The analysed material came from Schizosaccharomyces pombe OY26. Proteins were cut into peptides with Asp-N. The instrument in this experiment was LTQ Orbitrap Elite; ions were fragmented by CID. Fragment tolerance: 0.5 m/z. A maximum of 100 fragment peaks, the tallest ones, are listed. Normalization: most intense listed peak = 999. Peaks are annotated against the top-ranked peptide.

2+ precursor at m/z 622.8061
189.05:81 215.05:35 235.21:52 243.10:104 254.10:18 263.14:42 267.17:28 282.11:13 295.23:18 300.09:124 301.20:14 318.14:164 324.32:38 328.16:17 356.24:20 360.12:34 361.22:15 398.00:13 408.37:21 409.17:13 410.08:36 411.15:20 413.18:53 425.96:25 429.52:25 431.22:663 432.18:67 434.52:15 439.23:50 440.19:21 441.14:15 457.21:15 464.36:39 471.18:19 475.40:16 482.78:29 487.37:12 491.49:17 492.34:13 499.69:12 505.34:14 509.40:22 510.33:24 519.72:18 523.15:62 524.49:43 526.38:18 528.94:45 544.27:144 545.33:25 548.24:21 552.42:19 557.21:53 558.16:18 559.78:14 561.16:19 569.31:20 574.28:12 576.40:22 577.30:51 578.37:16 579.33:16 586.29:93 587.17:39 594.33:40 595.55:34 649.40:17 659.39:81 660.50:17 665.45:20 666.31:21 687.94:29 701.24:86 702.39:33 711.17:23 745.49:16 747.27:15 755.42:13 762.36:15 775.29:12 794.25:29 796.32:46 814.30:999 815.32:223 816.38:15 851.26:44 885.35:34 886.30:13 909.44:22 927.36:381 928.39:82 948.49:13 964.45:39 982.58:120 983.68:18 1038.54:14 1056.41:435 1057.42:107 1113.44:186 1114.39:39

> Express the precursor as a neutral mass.
The neutral mass is 1243.598 Da, from (m/z − 1.00728) × 2.

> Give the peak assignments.
189.05 → y_2 +GL
318.14 → y_3 +E
431.22 → y_4 +L
544.27 → y_5 +I
659.39 → y_6 +D
885.35 → y_8 +PE
982.58 → y_9 +P
263.14 → b_2 +DF
360.12 → b_3 +P
586.29 → b_5 +PE
701.24 → b_6 +D
814.30 → b_7 +I
927.36 → b_8 +L
1056.41 → b_9 +E
1113.44 → b_10 +G
300.09 → y_3-18
413.18 → y_4-18
964.45 → y_9-18
439.23 → b_4-18
796.32 → b_7-18
909.44 → b_8-18
235.21 → a_2
432.18 → y_4 M+1
545.33 → y_5 M+1
587.17 → b_5 M+1
660.50 → y_6 M+1
702.39 → b_6 M+1
815.32 → b_7 M+1
886.30 → y_8 M+1
928.39 → b_8 M+1
983.68 → y_9 M+1
1057.42 → b_9 M+1
1114.39 → b_10 M+1

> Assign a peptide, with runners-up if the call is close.
DFPPEDILEGL
Posterior probability: 99%

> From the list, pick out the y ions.
y2, y3, y4, y5, y6, y8 and y9.